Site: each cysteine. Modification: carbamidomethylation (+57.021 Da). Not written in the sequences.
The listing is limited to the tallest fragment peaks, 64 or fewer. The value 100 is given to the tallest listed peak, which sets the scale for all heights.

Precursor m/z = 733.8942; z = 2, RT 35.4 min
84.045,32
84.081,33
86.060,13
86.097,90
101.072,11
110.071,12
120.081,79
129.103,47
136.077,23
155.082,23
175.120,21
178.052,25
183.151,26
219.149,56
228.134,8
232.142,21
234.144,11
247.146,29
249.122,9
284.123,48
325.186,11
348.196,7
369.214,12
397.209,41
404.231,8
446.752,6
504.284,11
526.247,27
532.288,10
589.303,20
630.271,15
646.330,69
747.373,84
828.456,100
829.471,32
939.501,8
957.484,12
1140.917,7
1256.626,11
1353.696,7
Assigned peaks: 234.144 y(2) +SK, 504.284 y(5) +AAQ, 828.456 y(8) +PVQ, 957.484 y(9) +E, 1256.626 y(12) +GEL, 1353.696 y(13) +P, 397.209 b(4), 129.103 y(1)-H2O, 939.501 y(9)-H2O, 183.151 a(2), 369.214 a(4), 284.123 internal-PGE, 325.186 internal-PVQ, 526.247 internal-PGELE, 84.045 immonium E-H2O, 84.081 immonium K-NH3, 86.097 immonium L/I, 101.072 immonium Q
First choice: LPGELEPVQAAQSK
Assignment confidence: secure, 99%
Alternative assignments: none found
Theoretical neutral mass: 1465.7777 Da | Mass error: -2.6 ppm | Explained intensity: 48% | Bonds covered: 7 of 13 | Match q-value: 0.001 | Taxon: Mus musculus | Precursor neutral mass: 1465.774 Da

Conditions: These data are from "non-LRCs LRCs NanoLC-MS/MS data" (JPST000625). The sample is from Mus musculus. FACS-sorted CD133+CD24– neural progenitor cells by H2B-GFP intensity; proteins digested and analysed by nanoLC-MS/MS on a Q Exactive, two injections per sample. Sample conditions: material: neural progenitor cells (CD133+CD24–), lateral ganglionic eminence; genotype: Tet-on H2B-GFP transgenic; treatment: doxycycline pulse at E9.5; time: embryonic day 17.5. Protease used: trypsin. Data acquired on Q Exactive.